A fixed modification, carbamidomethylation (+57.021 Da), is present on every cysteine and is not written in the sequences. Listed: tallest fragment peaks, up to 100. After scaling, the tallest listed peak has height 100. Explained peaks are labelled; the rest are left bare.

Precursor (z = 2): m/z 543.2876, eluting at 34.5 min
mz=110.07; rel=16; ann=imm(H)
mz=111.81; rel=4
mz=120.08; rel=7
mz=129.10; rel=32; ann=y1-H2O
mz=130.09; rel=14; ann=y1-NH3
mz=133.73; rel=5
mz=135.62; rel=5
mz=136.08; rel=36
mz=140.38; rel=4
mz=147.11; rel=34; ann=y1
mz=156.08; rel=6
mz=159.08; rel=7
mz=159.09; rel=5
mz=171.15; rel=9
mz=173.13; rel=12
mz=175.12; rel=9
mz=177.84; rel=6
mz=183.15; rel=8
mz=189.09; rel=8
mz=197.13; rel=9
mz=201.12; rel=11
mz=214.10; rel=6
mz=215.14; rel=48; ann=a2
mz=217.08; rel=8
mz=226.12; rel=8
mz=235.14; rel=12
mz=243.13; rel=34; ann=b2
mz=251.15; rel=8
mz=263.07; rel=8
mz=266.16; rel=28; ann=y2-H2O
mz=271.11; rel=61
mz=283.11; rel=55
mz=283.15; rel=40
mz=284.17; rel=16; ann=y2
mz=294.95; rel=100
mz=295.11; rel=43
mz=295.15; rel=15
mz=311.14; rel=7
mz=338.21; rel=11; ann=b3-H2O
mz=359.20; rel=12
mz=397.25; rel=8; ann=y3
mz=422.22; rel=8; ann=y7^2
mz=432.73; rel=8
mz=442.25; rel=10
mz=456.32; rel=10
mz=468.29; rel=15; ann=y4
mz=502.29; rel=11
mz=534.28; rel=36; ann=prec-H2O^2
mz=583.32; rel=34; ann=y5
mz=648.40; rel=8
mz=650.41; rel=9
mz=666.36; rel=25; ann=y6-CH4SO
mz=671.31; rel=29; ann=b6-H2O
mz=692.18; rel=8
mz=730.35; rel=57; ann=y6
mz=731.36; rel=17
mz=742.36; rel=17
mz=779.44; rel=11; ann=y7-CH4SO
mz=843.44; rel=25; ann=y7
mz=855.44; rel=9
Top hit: ELIM[Oxidation]DAIHK (prob. 99%)
Molecular formula: C47H80N12O15S; Precursor mass error: +1.8 ppm; Explained intensity: 43%; Source protein: Proline-serine-threonine phosphatase-interacting protein 2 (PSTPIP2, Q9H939); Protein positions: 120-128; Species: Homo sapiens

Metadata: The sample is from Homo sapiens. For these spectra the fragmentation method was HCD.